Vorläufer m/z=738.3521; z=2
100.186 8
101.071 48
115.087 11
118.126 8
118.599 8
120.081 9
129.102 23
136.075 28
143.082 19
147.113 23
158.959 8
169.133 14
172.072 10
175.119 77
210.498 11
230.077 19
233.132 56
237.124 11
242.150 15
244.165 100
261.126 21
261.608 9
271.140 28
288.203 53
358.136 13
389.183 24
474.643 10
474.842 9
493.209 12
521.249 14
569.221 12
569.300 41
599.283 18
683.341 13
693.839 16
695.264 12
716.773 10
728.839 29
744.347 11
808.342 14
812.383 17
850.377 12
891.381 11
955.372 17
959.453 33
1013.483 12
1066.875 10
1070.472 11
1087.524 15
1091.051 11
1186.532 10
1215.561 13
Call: M(ox)LQQFENPNNPK, very strong
Chemical formula: C63H98N18O21S
Theoretical neutral mass: 1474.6875 Da
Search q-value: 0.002
Termini: one end was not made by the enzyme
Order not fixed by the main ion series: M1-L2, P8-N10
Assignments: y2 244.165, a2 233.132, imm. Q 101.071, y5 569.300, y8 959.453, b3 389.183, y1 147.113, y1-H2O 129.102, b2 261.126, y10-H2O^2+ 599.283, y7 812.383, y9 1087.524, y6 683.341, y10 1215.561, y9-NH3 1070.472, imm. F 120.081

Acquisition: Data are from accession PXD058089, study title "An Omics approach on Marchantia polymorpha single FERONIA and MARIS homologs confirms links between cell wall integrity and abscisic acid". Taxonomy: Marchantia polymorpha. The sample: run type: fraction series; material: thallus with rhizoids; pooled conditions: Tak-1, Tak-2, Mpfer-1, Mpmri-1; extract: strong cation exchange fractionation; fraction: SCX fraction 5. The proteins underwent trypsin digestion. Which instrument and fragmentation? Q Exactive Plus and HCD.